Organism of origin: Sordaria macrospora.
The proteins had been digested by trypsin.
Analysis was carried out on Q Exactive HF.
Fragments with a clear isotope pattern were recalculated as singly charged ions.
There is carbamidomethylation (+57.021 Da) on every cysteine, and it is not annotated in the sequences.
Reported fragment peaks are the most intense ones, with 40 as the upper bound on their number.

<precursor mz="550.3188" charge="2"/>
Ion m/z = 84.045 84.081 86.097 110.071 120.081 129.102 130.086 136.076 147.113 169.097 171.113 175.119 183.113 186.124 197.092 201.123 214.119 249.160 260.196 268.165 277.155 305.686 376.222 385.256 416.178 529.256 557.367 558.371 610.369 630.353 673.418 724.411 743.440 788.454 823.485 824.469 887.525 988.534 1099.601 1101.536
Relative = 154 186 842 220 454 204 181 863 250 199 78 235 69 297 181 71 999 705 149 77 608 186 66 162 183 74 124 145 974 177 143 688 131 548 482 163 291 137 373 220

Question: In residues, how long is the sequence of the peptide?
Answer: A total of 9 residues.

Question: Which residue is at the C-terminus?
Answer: Arginine [R].

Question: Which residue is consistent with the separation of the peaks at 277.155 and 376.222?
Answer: Delta = 99.067; match: valine (V) (residue mass 99.068).

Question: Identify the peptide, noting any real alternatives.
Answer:
1) LYVNPQPLR (99%)

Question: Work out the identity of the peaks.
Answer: 175.119 (y1 +R) | 385.256 (y3 +PL) | 610.369 (y5 +PQ) | 305.686 (y5++) | 724.411 (y6 +N) | 823.485 (y7 +V) | 277.155 (b2 +LY) | 376.222 (b3 +V) | 249.160 (a2) | 186.124 (VN-CO internal) | 214.119 (VN internal) | 84.045 (Imm-Q-NH3) | 86.097 (Imm-L/I) | 136.076 (Imm-Y)

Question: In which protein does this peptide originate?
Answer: AAA+ ATPase domain-containing protein (SMACR_09086, A0A8S8ZFV6), residues 211 to 219.